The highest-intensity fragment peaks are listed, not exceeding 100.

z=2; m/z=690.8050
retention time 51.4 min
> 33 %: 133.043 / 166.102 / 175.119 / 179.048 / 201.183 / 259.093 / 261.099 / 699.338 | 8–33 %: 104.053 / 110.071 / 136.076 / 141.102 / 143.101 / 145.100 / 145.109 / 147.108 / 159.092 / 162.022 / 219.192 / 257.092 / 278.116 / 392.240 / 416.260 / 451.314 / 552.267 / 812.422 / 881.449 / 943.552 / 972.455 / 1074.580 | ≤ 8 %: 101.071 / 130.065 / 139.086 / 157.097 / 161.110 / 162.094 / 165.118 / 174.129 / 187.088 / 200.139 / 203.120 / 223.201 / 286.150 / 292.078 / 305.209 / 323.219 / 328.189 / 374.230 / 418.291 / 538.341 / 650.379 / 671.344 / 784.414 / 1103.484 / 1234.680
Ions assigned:
104.053	immonium M
133.043	immonium C(cam)
179.048	y1
278.116	y2
305.209	cleaved tag
392.240	b1
552.267	b2
671.344	a3
699.338	b3
812.422	b4
972.455	b5
1103.484	b6
Possible identities:
1. [iTRAQ8plex]-SC[Carbamidomethyl]FLC[Carbamidomethyl]MVC[Carbamidomethyl] (confidence 99%)
PTMs: an iTRAQ 8-plex tag on the N-terminus, carbamidomethylation on C2, carbamidomethylation on C5 and carbamidomethylation on C8; Formula: C50[13C]7H93N14[15N]O16S4; Calculated monoisotopic mass: 1379.6013 Da; Precursor error: -4.2 ppm; Explained intensity: 35%; Bond coverage: 7 of 7; Precursor neutral mass: 1379.595 Da; Termini: one end was not made by the enzyme

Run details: Protein cleavage by trypsin. The data come from Q Exactive.